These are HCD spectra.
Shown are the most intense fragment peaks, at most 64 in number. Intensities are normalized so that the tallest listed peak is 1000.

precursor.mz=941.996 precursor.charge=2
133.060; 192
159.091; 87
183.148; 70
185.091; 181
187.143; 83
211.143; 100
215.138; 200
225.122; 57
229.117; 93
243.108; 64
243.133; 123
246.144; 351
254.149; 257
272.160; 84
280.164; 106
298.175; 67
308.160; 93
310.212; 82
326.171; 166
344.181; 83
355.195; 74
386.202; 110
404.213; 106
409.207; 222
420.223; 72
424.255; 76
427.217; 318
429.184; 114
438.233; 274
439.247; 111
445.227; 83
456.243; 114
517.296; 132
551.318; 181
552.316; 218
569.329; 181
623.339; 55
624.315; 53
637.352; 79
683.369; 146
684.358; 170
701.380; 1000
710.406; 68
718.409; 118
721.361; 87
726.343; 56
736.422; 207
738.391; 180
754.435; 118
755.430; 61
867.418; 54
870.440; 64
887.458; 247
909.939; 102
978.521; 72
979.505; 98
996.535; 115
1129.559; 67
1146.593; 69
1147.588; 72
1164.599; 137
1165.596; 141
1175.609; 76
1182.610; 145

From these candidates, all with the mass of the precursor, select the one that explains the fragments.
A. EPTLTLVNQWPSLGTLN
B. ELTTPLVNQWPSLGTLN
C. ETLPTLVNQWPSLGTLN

ELTTPLVNQWPSLGTLN, labeled B.

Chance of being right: 0.99
Fragment annotation:
m/z 133.060: y1
m/z 159.091: W immonium
m/z 183.148: internal-PL-CO
m/z 185.091: internal-PS
m/z 211.143: internal-PL
m/z 215.138: a2
m/z 225.122: b2-H2O
m/z 229.117: y2-NH3
m/z 243.108: internal-NQ
m/z 243.133: b2
m/z 246.144: y2
m/z 254.149: internal-LGT-H2O
m/z 272.160: internal-LGT
m/z 280.164: internal-PSL-H2O
m/z 298.175: internal-PSL
m/z 310.212: internal-PLV
m/z 326.171: b3-H2O
m/z 344.181: b3
m/z 355.195: internal-PSLG
m/z 386.202: y4-H2O
m/z 404.213: y4
m/z 424.255: internal-PLVN
m/z 427.217: b4-H2O
m/z 429.184: internal-NQW
m/z 445.227: b4
m/z 456.243: internal-PSLGT
m/z 517.296: y5
m/z 552.316: internal-PLVNQ
m/z 569.329: internal-PSLGTL
m/z 637.352: b6-H2O
m/z 683.369: y7-H2O
m/z 684.358: y7-NH3
m/z 701.380: y7
m/z 736.422: b7-H2O
m/z 738.391: internal-PLVNQW
m/z 754.435: b7
m/z 870.440: y8-NH3
m/z 887.458: y8
m/z 978.521: b9-H2O
m/z 979.505: b9-NH3
m/z 996.535: b9
m/z 1129.559: y10
m/z 1164.599: b10-H2O
m/z 1165.596: b10-H2O iso1
m/z 1182.610: b10